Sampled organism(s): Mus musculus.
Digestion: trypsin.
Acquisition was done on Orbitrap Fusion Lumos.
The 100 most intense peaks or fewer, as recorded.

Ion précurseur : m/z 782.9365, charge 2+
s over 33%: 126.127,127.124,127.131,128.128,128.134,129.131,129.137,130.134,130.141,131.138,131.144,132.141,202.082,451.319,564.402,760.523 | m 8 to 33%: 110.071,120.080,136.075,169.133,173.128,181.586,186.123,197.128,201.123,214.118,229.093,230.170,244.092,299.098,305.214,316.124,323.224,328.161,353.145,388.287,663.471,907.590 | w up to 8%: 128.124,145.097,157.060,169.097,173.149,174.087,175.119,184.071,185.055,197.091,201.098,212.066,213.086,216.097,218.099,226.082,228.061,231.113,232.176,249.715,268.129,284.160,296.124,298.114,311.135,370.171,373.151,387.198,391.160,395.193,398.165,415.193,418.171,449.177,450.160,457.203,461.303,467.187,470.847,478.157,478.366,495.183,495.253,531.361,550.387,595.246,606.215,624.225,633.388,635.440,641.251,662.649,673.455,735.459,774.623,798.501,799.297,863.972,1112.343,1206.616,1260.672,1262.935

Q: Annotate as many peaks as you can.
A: y1 +K[TMTpro] at 451.319; y2 +L at 564.402; y3 +V at 663.471; y4 +P at 760.523; y5 +F at 907.590; b2 +SN at 202.082; b3 +N at 316.124; b4 +V at 415.193; b2-H2O at 184.071; b2-NH3 at 185.055; b3-H2O at 298.114; b3-NH3 at 299.098; b4-NH3 at 398.165; b6-NH3 at 641.251; a2 at 174.087; a4 at 387.198; PV-CO internal at 169.133; NV-CO internal at 186.123; PV internal at 197.128; NN-CO internal at 201.098; NV internal at 214.118; NE-CO internal at 216.097; NE-H2O internal at 226.082; NN internal at 229.093; NE internal at 244.092; NNV internal at 328.161; NEF-H2O internal at 373.151; NEF internal at 391.160; NVNE internal at 457.203; immonium F at 120.080; intact tag at 305.214; reporter ion at 126.127; reporter ion at 127.124; reporter ion at 127.131; reporter ion at 128.124; reporter ion at 128.128; reporter ion at 128.134; reporter ion at 129.131; reporter ion at 129.137; reporter ion at 130.134; reporter ion at 130.141; reporter ion at 131.138; reporter ion at 131.144; reporter ion at 132.141

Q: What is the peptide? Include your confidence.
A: SNNVNEFPVLK[TMTpro] (confidence 99%)